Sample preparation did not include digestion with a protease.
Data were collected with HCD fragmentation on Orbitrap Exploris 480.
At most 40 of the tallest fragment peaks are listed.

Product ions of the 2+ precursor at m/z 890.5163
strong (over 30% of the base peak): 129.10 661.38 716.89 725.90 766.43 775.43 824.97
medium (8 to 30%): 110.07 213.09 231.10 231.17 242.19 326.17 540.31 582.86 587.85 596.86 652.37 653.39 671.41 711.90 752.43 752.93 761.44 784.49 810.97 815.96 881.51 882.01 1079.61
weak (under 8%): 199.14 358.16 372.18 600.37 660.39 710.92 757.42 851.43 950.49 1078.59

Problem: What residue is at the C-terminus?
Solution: Leucine or isoleucine, written L/I.

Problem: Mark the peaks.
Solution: 231.17 y2 +VL | 231.10 b2 +ET | 600.37 b5 +LKK | 671.41 b6 +A | 784.49 b7 +L | 540.31 b10²⁺ +TGH | 596.86 b11²⁺ +L | 661.38 b12²⁺ +E | 725.90 b13²⁺ +E | 775.43 b14²⁺ +V | 824.97 b15²⁺ +V | 213.09 b2-H2O | 326.17 b3-H2O | 587.85 b11-H2O²⁺ | 652.37 b12-H2O²⁺ | 716.89 b13-H2O²⁺ | 766.43 b14-H2O²⁺ | 815.96 b15-H2O²⁺ | 881.51 parent-H2O²⁺ | 882.01 parent-NH3²⁺ | 199.14 internal-VV | 242.19 internal-LK | 358.16 internal-EEV | 372.18 internal-LEE | 110.07 H immonium

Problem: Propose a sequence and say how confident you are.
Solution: ETLKKALTGHLEEVVL, high

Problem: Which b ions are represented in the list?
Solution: b2, b5, b6, b7, b10, b11, b12, b13, b14 and b15.

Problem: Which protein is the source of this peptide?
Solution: Annexin A1 (ANXA1, P04083, Homo sapiens), residues 94 to 109.